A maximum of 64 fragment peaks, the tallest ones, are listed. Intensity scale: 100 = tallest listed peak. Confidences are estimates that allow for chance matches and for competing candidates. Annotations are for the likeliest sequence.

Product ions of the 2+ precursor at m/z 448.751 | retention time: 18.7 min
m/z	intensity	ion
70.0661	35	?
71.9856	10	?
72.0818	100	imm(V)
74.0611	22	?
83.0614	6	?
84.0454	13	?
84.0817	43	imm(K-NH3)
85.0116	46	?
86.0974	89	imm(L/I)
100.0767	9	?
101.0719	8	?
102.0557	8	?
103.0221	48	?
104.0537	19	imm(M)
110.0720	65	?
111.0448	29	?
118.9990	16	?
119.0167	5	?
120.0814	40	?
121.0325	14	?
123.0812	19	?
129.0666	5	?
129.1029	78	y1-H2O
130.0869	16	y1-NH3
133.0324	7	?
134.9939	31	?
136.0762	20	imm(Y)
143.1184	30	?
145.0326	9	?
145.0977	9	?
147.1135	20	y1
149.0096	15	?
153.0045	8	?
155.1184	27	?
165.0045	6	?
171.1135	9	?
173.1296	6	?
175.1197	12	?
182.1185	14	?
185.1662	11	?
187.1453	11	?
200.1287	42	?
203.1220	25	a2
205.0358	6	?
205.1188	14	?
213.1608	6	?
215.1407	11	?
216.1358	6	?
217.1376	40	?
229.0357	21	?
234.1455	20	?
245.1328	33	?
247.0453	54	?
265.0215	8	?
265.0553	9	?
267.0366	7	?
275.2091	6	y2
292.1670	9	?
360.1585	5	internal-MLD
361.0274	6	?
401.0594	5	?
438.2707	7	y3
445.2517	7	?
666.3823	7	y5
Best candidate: VMLDYKK
Confidence: 98%
PTMs: none
Chemical formula: C41H69N9O11S
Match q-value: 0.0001
Organism: Kuenenia stuttgartiensis
Neutral mass: 895.487 Da
Residues the ladder does not order: V1-M2, L3-D4

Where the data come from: Species in the dataset: Candidatus Kuenenia stuttgartensis and Candidatus Brocadia sapporoensis. Conditions of this sample: material: enrichment culture biomass. Peptides were generated by digestion with trypsin. Mass spectrometer: Q Exactive. Fragmentation method: HCD.